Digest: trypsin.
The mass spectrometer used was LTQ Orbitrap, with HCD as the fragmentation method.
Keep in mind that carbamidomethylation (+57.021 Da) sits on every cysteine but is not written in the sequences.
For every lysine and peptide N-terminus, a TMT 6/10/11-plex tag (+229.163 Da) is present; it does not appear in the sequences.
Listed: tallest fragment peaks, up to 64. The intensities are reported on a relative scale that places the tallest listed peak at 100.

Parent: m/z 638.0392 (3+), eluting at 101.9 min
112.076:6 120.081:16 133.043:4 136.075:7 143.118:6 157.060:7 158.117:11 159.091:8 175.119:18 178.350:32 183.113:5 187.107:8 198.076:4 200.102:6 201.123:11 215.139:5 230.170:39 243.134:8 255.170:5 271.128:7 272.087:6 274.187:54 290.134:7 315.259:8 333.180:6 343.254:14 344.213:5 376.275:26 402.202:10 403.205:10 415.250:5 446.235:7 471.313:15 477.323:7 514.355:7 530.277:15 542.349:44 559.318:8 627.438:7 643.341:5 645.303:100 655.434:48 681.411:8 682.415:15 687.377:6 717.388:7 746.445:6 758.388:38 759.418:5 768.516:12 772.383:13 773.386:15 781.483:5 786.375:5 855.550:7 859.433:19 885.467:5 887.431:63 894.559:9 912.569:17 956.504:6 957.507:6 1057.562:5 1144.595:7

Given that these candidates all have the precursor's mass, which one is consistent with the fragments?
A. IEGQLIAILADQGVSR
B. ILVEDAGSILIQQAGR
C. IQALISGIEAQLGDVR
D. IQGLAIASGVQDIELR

C - IQALISGIEAQLGDVR. In terms of matched b and y ions, the counts are 2 for A, 2 for B, 14 for C and 3 for D.

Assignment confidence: confident
Annotated peaks:
y2 274.19
b4 655.43
b3 542.35
whole tag 230.17
y1 175.12
b7 912.57
b2 471.31
b1 343.25
b5 768.52
b7-H2O 894.56
y5 559.32
a1 315.26
y4 446.24
a4 627.44
y11 1144.60
b6 855.55
a3 514.36
y6 687.38
y10 1057.56